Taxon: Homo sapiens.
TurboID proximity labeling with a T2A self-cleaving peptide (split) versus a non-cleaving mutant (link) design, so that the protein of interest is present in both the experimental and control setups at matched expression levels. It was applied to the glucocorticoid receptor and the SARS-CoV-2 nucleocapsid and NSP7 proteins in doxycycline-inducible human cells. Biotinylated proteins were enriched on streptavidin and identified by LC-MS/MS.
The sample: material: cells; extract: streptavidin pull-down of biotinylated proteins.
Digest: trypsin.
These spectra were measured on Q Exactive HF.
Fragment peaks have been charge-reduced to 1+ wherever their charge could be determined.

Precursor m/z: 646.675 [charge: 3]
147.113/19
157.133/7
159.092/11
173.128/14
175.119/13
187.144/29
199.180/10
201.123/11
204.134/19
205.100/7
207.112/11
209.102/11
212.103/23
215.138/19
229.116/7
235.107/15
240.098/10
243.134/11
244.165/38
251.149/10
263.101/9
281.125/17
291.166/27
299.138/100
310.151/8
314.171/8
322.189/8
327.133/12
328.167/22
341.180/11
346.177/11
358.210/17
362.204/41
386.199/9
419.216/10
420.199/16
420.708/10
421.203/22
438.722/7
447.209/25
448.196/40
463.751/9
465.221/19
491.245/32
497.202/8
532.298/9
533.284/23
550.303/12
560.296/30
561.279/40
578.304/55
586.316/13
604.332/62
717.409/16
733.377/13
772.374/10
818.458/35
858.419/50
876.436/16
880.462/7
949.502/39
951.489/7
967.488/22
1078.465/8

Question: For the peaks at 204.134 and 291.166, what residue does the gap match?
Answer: Taking the difference yields 87.032, in agreement with serine (S), residue mass 87.032.

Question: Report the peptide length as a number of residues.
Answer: Length: 18 residues.

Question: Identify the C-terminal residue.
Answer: Lysine, K.

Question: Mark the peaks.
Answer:
- 604.332: y6
- 578.304: b5
- 858.419: b8-H2O
- 362.204: y4
- 561.279: b5-NH3
- 448.196: b4-NH3
- 949.502: y9
- 818.458: y8
- 491.245: y5
- 560.296: b5-H2O
- 187.144: int(TI-CO)
- 291.166: y3
- 447.209: b4-H2O
- 212.103: int(PN)
- 328.167: int(IMT-H2O)
- 147.113: y1
- 465.221: b4
- 215.138: int(TI)
- 204.134: y2
- 876.436: b8
- 717.409: y7
- 173.128: int(SI-CO)
- 586.316: y6-H2O
- 209.102: int(AH)
- 346.177: int(IMT)
- 201.123: int(SI)
- 243.134: int(LE)
- 251.149: int(HI)
- 240.098: b2-NH3
- 772.374: b7-NH3
- 386.199: b7-H2O(2+)
- 322.189: int(AHI)
- 314.171: int(LEA)
- 310.151: b3-H2O
- 438.722: b8(2+)

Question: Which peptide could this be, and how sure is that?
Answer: QQAHIPNSIMTILEASGK, probability 99%

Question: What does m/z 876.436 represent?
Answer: m/z: 876.436 | Ion: b8 | Description: the first 8 residues (QQAHIPNS), charge 1+